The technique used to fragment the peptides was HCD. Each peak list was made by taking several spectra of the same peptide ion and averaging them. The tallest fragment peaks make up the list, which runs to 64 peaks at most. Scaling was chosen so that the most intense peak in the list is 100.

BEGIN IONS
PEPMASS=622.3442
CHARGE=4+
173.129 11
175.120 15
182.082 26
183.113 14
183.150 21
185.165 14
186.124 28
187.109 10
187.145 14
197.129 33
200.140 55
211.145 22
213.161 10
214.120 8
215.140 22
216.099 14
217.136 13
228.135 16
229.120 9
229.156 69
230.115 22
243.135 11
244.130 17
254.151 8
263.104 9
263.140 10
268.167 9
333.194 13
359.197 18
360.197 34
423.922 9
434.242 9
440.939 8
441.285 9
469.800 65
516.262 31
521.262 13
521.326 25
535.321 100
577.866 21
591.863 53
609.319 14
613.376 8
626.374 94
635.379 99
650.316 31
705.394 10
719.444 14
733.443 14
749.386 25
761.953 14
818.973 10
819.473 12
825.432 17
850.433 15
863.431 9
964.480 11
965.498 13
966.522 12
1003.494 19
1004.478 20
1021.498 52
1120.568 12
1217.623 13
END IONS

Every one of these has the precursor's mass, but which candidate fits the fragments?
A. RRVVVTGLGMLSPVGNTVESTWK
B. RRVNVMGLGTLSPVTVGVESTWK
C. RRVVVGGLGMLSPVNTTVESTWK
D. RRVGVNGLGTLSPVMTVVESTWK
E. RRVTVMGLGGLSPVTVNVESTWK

Candidate A: RRVVVTGLGMLSPVGNTVESTWK. Matched fragment ions of the b and y series: 19 for A, 5 for B, 9 for C, 6 for D and 6 for E.

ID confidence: secure
Labelled peaks: b10^2 at 535.321, b12^2 at 635.379, b12-H2O^2 at 626.374, b9^2 at 469.800, b11^2 at 591.863, y9 at 1021.498, internal PV at 197.129, y5 at 650.316, y6 at 749.386, y9-NH3 at 1004.478, y9-H2O at 1003.494, internal GLG at 228.135, y7 at 850.433, b15^2 at 761.953, y11^2 at 609.319, internal NT at 216.099, b14^2 at 733.443, y11 at 1217.623, y8+i at 965.498, y2 at 333.194, y10 at 1120.568, b16^2+i at 819.473, y8 at 964.480, b16^2 at 818.973, b8^2 at 441.285, internal VE at 229.120, y3 at 434.242, b12^3 at 423.922, internal PVG at 254.151